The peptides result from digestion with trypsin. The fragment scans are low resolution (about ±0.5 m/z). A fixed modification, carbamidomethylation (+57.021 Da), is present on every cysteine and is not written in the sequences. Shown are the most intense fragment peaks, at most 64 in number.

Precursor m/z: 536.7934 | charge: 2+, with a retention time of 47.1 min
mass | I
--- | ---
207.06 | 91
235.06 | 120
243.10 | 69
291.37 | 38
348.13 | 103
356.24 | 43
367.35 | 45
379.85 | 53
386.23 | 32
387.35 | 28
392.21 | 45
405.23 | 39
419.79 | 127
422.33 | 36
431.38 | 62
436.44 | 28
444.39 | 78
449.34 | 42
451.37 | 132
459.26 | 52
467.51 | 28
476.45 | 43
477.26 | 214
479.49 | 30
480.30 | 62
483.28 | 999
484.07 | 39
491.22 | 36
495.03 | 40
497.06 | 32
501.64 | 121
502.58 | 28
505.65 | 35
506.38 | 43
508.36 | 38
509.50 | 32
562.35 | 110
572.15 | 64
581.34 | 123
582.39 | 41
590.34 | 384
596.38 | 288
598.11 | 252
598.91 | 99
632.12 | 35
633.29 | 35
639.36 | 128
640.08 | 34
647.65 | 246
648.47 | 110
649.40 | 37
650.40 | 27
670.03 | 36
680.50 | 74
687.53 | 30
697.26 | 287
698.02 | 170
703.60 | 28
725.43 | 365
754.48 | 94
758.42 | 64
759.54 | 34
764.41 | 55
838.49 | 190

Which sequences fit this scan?
AYLEIPNPR (prob. 99%)

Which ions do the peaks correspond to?
y4: 483.28
b5: 590.34
y6: 725.43
y5: 596.38
b4: 477.26
y7: 838.49
y7++: 419.79
y8++: 501.64
b2: 235.06
a5: 562.35
b3: 348.13
a2: 207.06
b4-H2O: 459.26
y3: 386.23
b6: 687.53

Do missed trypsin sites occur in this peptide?
None were missed.

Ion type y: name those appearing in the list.
y3, y4, y5, y6, y7 and y8.